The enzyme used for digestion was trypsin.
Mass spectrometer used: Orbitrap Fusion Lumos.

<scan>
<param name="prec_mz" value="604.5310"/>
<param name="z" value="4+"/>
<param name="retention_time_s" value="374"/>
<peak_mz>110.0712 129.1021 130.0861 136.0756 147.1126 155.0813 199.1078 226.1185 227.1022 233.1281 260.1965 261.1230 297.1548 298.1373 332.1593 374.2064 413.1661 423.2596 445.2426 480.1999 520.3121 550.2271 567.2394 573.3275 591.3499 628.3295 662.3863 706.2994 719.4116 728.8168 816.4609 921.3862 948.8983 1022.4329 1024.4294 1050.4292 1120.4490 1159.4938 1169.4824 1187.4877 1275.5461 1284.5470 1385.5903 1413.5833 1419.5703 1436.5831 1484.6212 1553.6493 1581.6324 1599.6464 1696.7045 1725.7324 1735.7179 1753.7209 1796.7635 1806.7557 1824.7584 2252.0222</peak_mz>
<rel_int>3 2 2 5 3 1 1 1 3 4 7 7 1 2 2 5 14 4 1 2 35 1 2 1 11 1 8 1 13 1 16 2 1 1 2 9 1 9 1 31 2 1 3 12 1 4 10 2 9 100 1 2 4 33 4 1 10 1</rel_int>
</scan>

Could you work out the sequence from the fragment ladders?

A neutral mass of 2414.095 Da follows from the precursor at m/z 604.5310 with charge 4+.

The y-ion series, read from the C-terminus, with a start of 19.018 (water plus a proton):
y1 147.1126: +128.0948 = K
y2 260.1965: +113.0839 = L/I
y3 423.2596: +163.0631 = Y
y4 520.3121: +97.0525 = P
y5 591.3499: +71.0378 = A
y6 662.3863: +71.0364 = A
y7 719.4116: +57.0253 = G
y8 816.4609: +97.0493 = P
y? 2252.0222: +1435.5613 = an unassigned stretch
Subtract the last y ion from the whole peptide (MH+): 163.08 = Y

We read the b series from the N-terminus, starting from a proton (1.007):
b? 480.1999: +479.1926 = an unassigned stretch
b? 706.2994: +226.0995 = possibly E + P (order not shown)
b? 921.3862: +215.0868 = possibly N + T, or Q + S (order not shown)
b? 1050.4292: +129.0430 = E
b? 1187.4877: +137.0585 = H
b? 1284.5470: +97.0593 = P
b? 1413.5833: +129.0363 = E
b? 1484.6212: +71.0379 = A
b? 1599.6464: +115.0252 = D
b? 1696.7045: +97.0581 = P
b? 1753.7209: +57.0164 = G
b? 1824.7584: +71.0375 = A

b 480.1999 plus y 2252.0222 differs from the neutral mass plus two protons by 316.11 = possibly C(+57.02) + R (order not shown)

Putting the steps together: Y[316.11 Da][226.0995 Da][215.0868 Da]EHPEADPGAAPYLK. This is not a full sequence. L = Leu or Ile.

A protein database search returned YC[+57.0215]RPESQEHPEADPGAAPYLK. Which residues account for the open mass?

- C[+57.0215]R: calculated 316.132, observed 316.11
- PE: calculated 226.095, observed 226.0995
- SQ: calculated 215.091, observed 215.0868
The whole peptide comes to 2414.096 Da, against 2414.095 measured.

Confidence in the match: 99%
Assignments: b13 1599.6464; y4 520.3121; b15 1753.7209; b9 1187.4877; y8 816.4609; internal PEAD 413.1661; y7 719.4116; b11 1413.5833; y5 591.3499; b16 1824.7584; b12 1484.6212; b8 1050.4292; b13-18 1581.6324; a9 1159.4938; y6 662.3863; internal PY 261.1230; y2 260.1965; imm. Y 136.0756; internal PYL 374.2064; a16 1796.7635; y3 423.2596; b15-18 1735.7179; internal PY-28 233.1281; a11 1385.5903; y1 147.1126; imm. H 110.0712; internal PE 227.1022; b3 480.1999; a15 1725.7324; internal PEADPG 567.2394; y1-18 129.1021; internal APY 332.1593; internal PEA 298.1373; y1-17 130.0861; b7 921.3862; internal PG 155.0813; b10 1284.5470; y20 2252.0222; internal PGAA 297.1548; internal PGA 226.1185; a8 1022.4329; b5 706.2994; internal APYL 445.2426; b16-18 1806.7557; internal PE-28 199.1078; b14 1696.7045; b9-18 1169.4824